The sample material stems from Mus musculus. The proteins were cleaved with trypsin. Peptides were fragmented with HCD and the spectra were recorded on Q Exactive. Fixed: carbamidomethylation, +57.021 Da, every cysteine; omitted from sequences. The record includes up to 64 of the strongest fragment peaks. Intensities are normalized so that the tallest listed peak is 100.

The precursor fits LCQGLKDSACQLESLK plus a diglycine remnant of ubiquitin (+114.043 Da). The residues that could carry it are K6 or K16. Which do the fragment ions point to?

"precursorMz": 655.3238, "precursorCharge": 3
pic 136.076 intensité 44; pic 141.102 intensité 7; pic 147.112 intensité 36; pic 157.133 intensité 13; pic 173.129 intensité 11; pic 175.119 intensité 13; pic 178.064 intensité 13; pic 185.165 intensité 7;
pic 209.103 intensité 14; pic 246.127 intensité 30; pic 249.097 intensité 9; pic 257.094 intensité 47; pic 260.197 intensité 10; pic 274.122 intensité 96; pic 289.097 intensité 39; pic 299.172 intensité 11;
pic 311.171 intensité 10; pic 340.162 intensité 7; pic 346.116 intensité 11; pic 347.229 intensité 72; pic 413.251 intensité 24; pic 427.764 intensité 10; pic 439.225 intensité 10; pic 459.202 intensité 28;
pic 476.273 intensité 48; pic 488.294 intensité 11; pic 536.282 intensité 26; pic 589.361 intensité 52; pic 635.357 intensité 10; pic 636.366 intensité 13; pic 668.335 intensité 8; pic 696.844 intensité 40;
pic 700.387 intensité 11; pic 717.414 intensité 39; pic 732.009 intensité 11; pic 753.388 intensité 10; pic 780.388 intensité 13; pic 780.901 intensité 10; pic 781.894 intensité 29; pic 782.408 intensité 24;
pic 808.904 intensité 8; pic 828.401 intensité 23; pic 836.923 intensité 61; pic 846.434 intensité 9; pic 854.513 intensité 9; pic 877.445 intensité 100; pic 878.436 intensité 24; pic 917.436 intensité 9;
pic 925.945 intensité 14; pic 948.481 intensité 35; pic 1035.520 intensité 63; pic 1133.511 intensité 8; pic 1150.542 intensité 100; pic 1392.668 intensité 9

Ion evidence (y3 at 347.229, y7 at 877.445 and y10 at 1150.542) fits K6, not K16. The site turns out to be K6: LCQGLK(+114.04)DSACQLESLK.

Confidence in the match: 99%
Marked peaks: 147.112 = y1, 260.197 = y2, 347.229 = y3, 476.273 = y4, 589.361 = y5, 717.414 = y6, 877.445 = y7, 439.225 = y7++, 948.481 = y8, 1035.520 = y9, 1150.542 = y10, 1392.668 = y11, 696.844 = y11++, 753.388 = y12++, 781.894 = y13++, 925.945 = y15++, 274.122 = b2, 459.202 = b4, 700.387 = y6-NH3, 1133.511 = y10-NH3, 836.923 = y14-H2O++, 917.436 = y15-NH3++, 246.127 = a2, 289.097 = int(CQ), 299.172 = int(QGL), 346.116 = int(CQG), 413.251 = int(GLK(+114.04))